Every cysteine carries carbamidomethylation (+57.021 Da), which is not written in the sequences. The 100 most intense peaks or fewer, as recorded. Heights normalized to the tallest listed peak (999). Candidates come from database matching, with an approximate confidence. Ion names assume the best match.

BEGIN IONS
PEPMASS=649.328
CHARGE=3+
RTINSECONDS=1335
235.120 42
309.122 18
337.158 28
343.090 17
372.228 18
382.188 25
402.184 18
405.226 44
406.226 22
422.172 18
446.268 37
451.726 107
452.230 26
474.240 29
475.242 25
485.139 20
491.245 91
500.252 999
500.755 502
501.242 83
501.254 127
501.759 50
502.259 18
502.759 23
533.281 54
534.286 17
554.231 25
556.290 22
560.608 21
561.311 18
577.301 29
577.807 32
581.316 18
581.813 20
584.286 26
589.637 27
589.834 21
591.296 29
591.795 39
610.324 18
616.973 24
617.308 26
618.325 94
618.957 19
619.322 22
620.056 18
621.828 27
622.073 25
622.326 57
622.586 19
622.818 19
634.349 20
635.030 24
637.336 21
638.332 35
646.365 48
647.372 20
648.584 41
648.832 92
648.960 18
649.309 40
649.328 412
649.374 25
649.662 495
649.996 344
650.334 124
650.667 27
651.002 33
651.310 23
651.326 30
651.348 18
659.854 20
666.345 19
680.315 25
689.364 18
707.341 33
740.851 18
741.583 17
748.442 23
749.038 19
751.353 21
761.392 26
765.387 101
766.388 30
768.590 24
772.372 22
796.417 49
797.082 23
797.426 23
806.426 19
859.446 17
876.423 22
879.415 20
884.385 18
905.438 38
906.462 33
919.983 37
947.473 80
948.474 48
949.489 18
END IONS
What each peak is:
- 446.268: y(4)
- 618.325: y(6)
- 765.387: y(7)
- 451.726: y(8)(2+)
- 500.252: y(9)(2+)
- 707.341: y(12)(2+)
- 616.973: y(16)(3+)
- 405.226: b(4)
- 533.281: b(5)
- 646.365: b(6)
- 947.473: b(8)
- 474.240: b(8)(2+)
- 591.296: b(10)(2+)
- 491.245: y(9)-18(2+)
- 649.328: prec(3+)
- 235.120: int PH
- 337.158: int AHQ
- 382.188: int PHF
- 554.231: int PHFGD
- 406.226: b(4) 13C
- 452.230: y(8)(2+) 13C
- 500.755: y(9)(2+) 13C
- 501.254: y(9)(2+) 13C2
- 501.759: y(9)(2+) 13C3
- 534.286: b(5) 13C
- 591.795: b(10)(2+) 13C
- 617.308: y(16)(3+) 13C
- 647.372: b(6) 13C
- 649.662: prec(3+) 13C
- 649.996: prec(3+) 13C2
- 650.334: prec(3+) 13C3
- 766.388: y(7) 13C
- 948.474: b(8) 13C
Assignment: PVAHQIWDPHFGDALSR, almost certain
Molecular formula: C89H128N26O24; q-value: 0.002; Precursor neutral mass: 1944.962 Da

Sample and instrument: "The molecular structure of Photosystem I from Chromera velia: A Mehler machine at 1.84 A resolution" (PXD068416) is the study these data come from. The sample material stems from Chromera velia. Sample details: extract: in-gel tryptic digest. Digestion of the proteins employed trypsin. Acquisition instrument: timsTOF SCP.